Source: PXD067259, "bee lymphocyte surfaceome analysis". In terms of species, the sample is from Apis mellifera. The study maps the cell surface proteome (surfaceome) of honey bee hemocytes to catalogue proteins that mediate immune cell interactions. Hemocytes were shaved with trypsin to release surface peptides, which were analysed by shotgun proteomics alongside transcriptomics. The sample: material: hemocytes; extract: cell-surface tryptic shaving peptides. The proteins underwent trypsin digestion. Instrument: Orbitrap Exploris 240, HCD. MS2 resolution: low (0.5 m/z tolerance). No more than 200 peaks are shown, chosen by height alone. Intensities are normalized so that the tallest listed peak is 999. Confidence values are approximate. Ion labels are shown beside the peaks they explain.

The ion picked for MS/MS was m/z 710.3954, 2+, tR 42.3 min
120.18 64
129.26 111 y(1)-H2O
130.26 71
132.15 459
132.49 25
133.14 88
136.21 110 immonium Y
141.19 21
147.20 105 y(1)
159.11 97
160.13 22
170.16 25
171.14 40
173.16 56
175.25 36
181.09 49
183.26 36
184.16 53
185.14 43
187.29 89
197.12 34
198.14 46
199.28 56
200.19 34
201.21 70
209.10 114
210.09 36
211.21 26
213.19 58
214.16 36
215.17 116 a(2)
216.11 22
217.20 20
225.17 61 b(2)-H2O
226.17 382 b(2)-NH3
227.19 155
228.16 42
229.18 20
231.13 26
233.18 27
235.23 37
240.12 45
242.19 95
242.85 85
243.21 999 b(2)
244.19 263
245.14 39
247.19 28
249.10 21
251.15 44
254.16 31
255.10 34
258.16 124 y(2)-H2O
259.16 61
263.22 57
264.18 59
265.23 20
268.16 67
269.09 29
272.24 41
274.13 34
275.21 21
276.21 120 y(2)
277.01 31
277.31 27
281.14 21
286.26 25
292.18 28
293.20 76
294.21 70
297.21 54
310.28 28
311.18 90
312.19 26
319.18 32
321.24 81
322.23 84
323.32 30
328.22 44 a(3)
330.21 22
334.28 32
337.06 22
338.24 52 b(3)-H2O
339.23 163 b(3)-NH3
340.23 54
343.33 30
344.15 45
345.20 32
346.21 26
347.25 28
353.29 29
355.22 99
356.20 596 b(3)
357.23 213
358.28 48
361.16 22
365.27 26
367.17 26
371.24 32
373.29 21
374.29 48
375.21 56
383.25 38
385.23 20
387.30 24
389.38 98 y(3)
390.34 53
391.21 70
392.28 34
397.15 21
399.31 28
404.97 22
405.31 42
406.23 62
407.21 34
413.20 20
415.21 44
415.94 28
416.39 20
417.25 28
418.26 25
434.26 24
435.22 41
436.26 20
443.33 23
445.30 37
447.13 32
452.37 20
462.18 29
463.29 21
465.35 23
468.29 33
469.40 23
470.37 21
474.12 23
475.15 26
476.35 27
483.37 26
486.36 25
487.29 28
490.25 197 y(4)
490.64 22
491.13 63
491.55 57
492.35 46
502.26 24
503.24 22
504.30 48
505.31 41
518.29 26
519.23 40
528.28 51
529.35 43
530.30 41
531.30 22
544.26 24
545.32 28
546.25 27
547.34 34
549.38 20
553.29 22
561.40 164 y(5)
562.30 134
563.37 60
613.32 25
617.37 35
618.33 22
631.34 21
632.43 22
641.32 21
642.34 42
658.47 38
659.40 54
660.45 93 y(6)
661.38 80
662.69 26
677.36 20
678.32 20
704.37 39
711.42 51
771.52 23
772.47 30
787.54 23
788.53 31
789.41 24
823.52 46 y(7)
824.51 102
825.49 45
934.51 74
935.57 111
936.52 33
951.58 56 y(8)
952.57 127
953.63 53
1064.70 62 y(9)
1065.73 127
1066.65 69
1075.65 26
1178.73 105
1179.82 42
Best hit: NQLIQYVATLEK, 99%
Modifications: none
Molecular formula: C64H106N16O20
Calculated monoisotopic mass: 1418.7769 Da
Share of listed intensity explained: 31%
Measured neutral mass: 1418.776 Da